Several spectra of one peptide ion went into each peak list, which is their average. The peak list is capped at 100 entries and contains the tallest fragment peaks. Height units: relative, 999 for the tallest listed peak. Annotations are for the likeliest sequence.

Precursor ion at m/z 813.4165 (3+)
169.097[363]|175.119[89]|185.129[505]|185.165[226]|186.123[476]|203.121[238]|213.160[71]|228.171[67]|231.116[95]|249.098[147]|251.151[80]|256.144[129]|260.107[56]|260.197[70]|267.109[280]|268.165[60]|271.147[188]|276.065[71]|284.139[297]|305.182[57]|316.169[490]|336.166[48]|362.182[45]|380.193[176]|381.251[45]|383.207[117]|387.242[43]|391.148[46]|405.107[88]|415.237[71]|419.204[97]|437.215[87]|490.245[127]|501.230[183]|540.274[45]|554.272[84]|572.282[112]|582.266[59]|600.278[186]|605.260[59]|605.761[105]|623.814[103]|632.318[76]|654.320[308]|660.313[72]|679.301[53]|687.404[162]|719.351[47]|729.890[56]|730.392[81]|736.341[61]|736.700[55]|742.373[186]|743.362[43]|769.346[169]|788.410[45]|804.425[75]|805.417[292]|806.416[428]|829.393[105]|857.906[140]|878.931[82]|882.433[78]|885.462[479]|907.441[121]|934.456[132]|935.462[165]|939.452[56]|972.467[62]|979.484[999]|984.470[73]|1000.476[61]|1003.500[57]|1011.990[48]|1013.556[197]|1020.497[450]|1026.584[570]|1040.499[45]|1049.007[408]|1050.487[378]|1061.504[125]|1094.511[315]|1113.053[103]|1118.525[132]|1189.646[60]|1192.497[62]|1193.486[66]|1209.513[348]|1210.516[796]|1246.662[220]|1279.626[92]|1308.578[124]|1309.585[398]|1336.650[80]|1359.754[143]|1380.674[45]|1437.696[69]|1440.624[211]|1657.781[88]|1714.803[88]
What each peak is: y1 175.12 | y4 540.27 | y5 654.32 | y6 769.35 | y7 882.43 | y8 979.48 | y8 2+ 490.25 | y9 1094.51 | b2 213.16 | y11-H2O 2+ 660.31 | y18-H2O 2+ 1040.50 | a2 185.17
First choice: LVKPWVGGYTGK(cm)DPLDNTYTR 90%
Modifications: carboxymethylation on K12
Chemical formula: C111H168N28O34
Matched intensity: 15%
From protein: Periplasmic oligopeptide-binding protein OppA (oppA, P23843)
Order not fixed by the main ion series: L1-V2, K3-K12, T18-T20

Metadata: This sample is of Escherichia coli origin. Fragment ions were generated by HCD.